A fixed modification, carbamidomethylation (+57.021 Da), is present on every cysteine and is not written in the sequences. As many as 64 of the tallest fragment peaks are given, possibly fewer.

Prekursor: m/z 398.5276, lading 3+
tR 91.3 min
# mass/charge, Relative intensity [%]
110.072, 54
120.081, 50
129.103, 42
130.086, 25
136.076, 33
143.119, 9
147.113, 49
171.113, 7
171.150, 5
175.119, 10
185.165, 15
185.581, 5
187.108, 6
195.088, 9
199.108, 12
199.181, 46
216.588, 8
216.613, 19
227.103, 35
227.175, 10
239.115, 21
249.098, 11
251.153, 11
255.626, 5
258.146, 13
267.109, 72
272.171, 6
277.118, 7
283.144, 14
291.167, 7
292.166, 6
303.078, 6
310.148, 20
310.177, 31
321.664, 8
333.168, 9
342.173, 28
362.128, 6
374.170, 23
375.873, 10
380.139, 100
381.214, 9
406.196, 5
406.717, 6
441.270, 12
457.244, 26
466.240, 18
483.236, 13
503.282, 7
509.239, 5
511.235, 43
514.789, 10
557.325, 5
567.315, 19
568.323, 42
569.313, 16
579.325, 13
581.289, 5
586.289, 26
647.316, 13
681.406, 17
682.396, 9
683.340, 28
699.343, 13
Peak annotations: 147.113: y1 | 310.177: y2 | 457.244: y3 | 586.289: y4 | 683.340: y5 | 342.173: y5^2 | 267.109: b2 | 511.235: b4 | 129.103: y1-H2O | 130.086: y1-NH3 | 292.166: y2-H2O | 333.168: y5-H2O^2 | 249.098: b2-H2O | 380.139: b3-H2O | 239.115: a2 | 483.236: a4 | 199.108: internal PE-CO | 227.103: internal PE | 277.118: internal EF | 374.170: internal PEF | 110.072: immonium H | 120.081: immonium F | 136.076: immonium Y
Proposed peptide: HEMLPEFYK (0.99)
Molecular formula: C56H80N12O15S; Calculated monoisotopic mass: 1192.5587 Da; Precursor error: +1.9 ppm; Backbone bonds with an ion: 6 of 8; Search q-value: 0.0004; Taxon: Homo sapiens; Neutral mass: 1192.561 Da; Stretches of unproven order: H1-E2, M3-L4

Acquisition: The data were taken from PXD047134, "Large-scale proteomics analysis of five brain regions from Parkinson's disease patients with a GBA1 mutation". Sampled organism(s): Homo sapiens. Experimental condition: material: brain tissue; clinical group: idiopathic Parkinson's disease. Proteolysis was carried out with trypsin. Which instrument and fragmentation? Q Exactive HF and HCD.